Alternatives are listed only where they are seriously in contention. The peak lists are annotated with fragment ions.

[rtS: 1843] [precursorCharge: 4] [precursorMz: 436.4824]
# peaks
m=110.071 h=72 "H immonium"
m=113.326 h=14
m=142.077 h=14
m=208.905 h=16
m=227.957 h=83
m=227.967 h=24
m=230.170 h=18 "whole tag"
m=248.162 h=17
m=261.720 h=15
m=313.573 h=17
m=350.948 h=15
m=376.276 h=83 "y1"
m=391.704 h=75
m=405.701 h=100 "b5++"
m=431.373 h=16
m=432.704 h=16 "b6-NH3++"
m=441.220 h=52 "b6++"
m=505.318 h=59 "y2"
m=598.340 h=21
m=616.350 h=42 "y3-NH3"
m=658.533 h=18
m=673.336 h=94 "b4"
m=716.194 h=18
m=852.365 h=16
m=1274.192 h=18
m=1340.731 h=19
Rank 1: [+229.1629]-AEQDHAQTQEK[+229.1629]
Match confidence: 99%
Modifications: a TMT 6/10/11-plex tag on the N-terminus and a TMT 6/10/11-plex tag on K11
Formula: C67[13C]8H121N19[15N]2O26
Calculated mass: 1741.9001 Da
Precursor error: +0.2 ppm
Share of listed intensity explained: 56%
Cleavages seen: 5 of 10
Stretches of unproven order: A1-D4, Q7-Q9

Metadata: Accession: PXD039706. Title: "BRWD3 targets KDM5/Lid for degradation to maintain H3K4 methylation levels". The sample under study is from Drosophila melanogaster. Conditions of this sample: material: embryos; time: 18-24 h after egg laying; extract: anti-HA immunoprecipitation; mixed conditions: BRWD3-HA IP and Oregon-R control IP, 3 replicates each. The digestion used trypsin. Setup: Orbitrap Fusion, HCD.